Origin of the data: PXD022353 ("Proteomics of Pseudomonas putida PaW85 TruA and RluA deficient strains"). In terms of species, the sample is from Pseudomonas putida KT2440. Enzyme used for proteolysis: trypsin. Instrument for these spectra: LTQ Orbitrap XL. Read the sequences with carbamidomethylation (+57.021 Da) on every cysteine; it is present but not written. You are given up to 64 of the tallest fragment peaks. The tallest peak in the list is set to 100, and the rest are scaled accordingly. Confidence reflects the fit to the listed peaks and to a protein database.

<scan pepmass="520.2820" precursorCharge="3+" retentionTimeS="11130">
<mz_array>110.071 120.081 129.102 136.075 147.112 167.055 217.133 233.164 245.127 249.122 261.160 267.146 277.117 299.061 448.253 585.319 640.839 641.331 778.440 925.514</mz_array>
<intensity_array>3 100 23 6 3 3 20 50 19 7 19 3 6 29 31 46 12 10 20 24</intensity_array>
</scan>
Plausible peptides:
#1 IFEPFFTTKPFGK (confidence 0.99)
PTMs: none
Chemical formula: C79H111N15O18
Theoretical neutral mass: 1557.8232 Da
Share of listed intensity explained: 90%
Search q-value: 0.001
Source protein: histidine kinase (PP_3835, Q88G90)
Order not fixed by the main ion series: I1-F2, P4-F5, T7-K9, P10-G12
Fragment annotation:
y1+ +K 147.11
y4+ +PFG 448.25
y7+ +TTK 778.44
y8+ +F 925.51
y10++ +PF 585.32
b2+ +IF 261.16
y1-H2O+ 129.10
y11-H2O++ 640.84
y11-NH3++ 641.33
a2+ 233.16
int PF-CO 217.13
int PF 245.13
int FT 249.12
int FE 277.12
imm F 120.08